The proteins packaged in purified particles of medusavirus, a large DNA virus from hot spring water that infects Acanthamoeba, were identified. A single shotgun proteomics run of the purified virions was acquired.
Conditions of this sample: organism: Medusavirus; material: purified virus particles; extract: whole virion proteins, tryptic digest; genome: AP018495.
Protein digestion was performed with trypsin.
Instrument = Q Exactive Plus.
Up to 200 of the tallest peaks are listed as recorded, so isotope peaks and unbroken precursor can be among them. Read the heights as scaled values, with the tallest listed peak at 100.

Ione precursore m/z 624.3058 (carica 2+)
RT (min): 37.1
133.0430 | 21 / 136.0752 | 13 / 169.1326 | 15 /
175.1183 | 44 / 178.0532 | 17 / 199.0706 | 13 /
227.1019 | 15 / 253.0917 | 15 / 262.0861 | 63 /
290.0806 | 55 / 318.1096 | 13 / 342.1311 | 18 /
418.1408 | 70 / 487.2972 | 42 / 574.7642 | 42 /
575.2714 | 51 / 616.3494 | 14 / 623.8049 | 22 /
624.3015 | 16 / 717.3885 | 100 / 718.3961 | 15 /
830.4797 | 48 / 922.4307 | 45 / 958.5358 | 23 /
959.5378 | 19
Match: C[Carbamidomethyl]EQITEALQR
P(correct): 0.99
Could also be: none
Mods: carbamidomethylation on C1; Molecular formula: C50H86N16O19S; Error: -0.4 ppm; Share of listed intensity explained: 64%; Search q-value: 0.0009; Order not shown by the fragments: C1-E2, A7-Q9
Fragment assignments: a1 133.0430; y1 175.1183; a2 262.0861; b2 290.0806; b3 418.1408; y4 487.2972; y5 616.3494; y6 717.3885; y6+i 718.3961; y7 830.4797; y8 958.5358; y8+i 959.5378